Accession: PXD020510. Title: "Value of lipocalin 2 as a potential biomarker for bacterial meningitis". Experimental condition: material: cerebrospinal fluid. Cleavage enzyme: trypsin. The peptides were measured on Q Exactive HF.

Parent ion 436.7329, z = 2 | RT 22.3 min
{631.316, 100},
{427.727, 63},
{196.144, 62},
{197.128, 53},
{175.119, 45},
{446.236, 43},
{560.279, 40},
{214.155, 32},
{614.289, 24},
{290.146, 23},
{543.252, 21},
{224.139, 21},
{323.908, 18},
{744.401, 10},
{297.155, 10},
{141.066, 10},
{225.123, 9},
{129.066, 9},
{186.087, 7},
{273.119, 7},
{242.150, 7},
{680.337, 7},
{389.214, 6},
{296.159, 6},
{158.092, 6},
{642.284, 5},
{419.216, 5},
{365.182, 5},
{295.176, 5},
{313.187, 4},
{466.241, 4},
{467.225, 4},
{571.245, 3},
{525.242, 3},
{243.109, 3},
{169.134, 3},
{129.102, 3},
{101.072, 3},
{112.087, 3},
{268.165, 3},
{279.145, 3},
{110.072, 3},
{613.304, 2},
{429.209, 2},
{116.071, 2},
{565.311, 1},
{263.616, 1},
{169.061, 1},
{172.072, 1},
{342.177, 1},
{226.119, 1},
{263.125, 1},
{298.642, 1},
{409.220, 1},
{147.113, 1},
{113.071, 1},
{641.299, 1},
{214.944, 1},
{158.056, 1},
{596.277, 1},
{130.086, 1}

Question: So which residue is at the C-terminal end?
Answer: Arginine, symbol R.

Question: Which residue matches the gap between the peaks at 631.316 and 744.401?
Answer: The match is leucine or isoleucine (L/I): gap 113.085, residue mass 113.084.

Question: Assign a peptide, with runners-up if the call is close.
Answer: QLANGVDR
How sure: high, 99%

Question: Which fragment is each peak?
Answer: 101.07 (a1) | 112.09 (immonium R-NH3) | 158.09 (y1-NH3) | 172.07 (int. NG) | 175.12 (y1) | 186.09 (int. AN) | 214.16 (a2) | 224.14 (b2-H2O) | 225.12 (b2-NH3) | 242.15 (b2) | 243.11 (int. ANG) | 273.12 (y2-NH3) | 290.15 (y2) | 295.18 (b3-H2O) | 296.16 (b3-NH3) | 313.19 (b3) | 342.18 (int. ANGV) | 389.21 (y3) | 409.22 (b4-H2O) | 427.73 (parent-H2O^2+) | 429.21 (y4-NH3) | 446.24 (y4) | 466.24 (b5-H2O) | 467.23 (b5-NH3) | 543.25 (y5-NH3) | 560.28 (y5) | 565.31 (b6-H2O) | 613.30 (y6-H2O) | 614.29 (y6-NH3) | 631.32 (y6) | 680.34 (b7-H2O) | 744.40 (y7)

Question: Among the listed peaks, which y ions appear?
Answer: y1, y2, y3, y4, y5, y6 and y7.

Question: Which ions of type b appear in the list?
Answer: b2 and b3.

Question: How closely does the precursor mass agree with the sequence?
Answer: The calculated m/z comes out at 436.7329, for an error of +0.1 ppm.

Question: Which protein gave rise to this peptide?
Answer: Complement C3 (C3, P01024), residues 1420 to 1427.